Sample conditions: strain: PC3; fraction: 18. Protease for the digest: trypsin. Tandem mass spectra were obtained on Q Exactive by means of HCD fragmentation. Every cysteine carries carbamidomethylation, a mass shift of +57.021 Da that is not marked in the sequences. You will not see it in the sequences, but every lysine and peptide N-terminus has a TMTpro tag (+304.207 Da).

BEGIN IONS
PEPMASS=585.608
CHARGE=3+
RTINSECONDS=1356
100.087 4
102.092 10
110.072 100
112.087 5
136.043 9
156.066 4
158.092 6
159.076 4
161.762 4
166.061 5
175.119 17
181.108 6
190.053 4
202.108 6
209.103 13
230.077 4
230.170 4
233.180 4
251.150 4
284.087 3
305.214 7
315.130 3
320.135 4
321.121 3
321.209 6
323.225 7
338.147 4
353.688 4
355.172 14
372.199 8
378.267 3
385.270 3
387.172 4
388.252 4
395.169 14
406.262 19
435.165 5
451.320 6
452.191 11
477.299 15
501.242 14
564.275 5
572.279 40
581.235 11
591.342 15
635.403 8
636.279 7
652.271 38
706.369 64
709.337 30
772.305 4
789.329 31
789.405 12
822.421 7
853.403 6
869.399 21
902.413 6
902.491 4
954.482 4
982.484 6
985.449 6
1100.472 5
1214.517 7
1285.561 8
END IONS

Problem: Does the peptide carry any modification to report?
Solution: Yes, the peptide carries oxidation on M5 and dioxidation on M11.

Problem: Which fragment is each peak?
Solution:
immonium H	110.072
b4	706.369
y5	652.271
y6	789.329
b10(2+)	709.337
b1	406.262
y1	175.119
b2	477.299
b3	591.342
y6(2+)	395.169
internal-HA	209.103
b5-64	789.405
y4	581.235
y3	452.191
y11-64	1285.561
whole tag	305.214
y10-64	1214.517
b5	853.403
internal-HA-28	181.108
y7	902.413
y1-17	158.092
y8-64	985.449
immonium R-17	112.087
y9-64	1100.472
p-64(3+)	564.275
y3-17	435.165
internal-IH	251.150
b6-64	902.491
y2	338.147
internal-ND	230.077
y6-17	772.305
internal-AEN	315.130
y2-17	321.121
a1	378.267

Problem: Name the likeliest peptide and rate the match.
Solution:
1. TANDM[+15.9949]IHAENM[+31.9898]R - very likely